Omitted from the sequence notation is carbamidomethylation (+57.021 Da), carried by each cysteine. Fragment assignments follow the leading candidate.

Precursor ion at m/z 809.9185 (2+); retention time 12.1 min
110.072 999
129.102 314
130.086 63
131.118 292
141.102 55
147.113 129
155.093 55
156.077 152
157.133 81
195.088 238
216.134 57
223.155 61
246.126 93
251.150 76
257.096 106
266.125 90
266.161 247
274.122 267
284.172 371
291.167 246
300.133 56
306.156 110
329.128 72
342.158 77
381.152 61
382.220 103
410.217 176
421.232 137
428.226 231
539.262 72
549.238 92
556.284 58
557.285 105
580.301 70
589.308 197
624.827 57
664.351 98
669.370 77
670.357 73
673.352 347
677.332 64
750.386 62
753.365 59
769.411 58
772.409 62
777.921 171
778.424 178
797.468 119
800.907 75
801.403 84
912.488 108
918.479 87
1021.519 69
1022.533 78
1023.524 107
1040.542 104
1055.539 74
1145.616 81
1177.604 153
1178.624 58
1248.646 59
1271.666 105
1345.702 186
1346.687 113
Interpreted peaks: 147.11 is y1 +K, 291.17 is y3 +GS, 428.23 is y4 +H, 556.28 is y5 +Q, 669.37 is y6 +L, 797.47 is y7 +K, 912.49 is y8 +D, 1040.54 is y9 +Q, 1177.60 is y10 +H, 589.31 is y10++, 1248.65 is y11 +A, 624.83 is y11++, 1345.70 is y12 +P, 673.35 is y12++, 753.37 is y13++ +C, 274.12 is b2 +LC, 129.10 is y1-H2O, 130.09 is y1-NH3, 216.13 is y2-H2O, 410.22 is y4-H2O, 539.26 is y5-NH3, 1022.53 is y9-H2O, 1023.52 is y9-NH3, 580.30 is y10-H2O++, 664.35 is y12-H2O++, 246.13 is a2, 800.91 is prec-H2O++, 801.40 is prec-NH3++, 195.09 is internal HG, 266.13 is internal HQ, 306.16 is internal PAH, 329.13 is internal CPA, 381.15 is internal HQD, 549.24 is internal PAHQD, 677.33 is internal PAHQDK, 110.07 is imm H
Top candidate: LCPAHQDKLQHGSK 90%
Modified residues: only the fixed ones | Intensity explained: 63% | Bonds covered: 12 of 13 | Protein: Semenogelin-1 (SEMG1, P04279) | Species: Homo sapiens | Observed mass: 1617.822 Da

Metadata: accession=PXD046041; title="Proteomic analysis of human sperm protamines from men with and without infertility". Sample organism: Homo sapiens. Recorded for this sample: material: sperm; extract: acid-extracted protamines, gel bands of protamine 1 and 2. The peptides result from digestion with trypsin. Analysis was carried out on Orbitrap Fusion Lumos.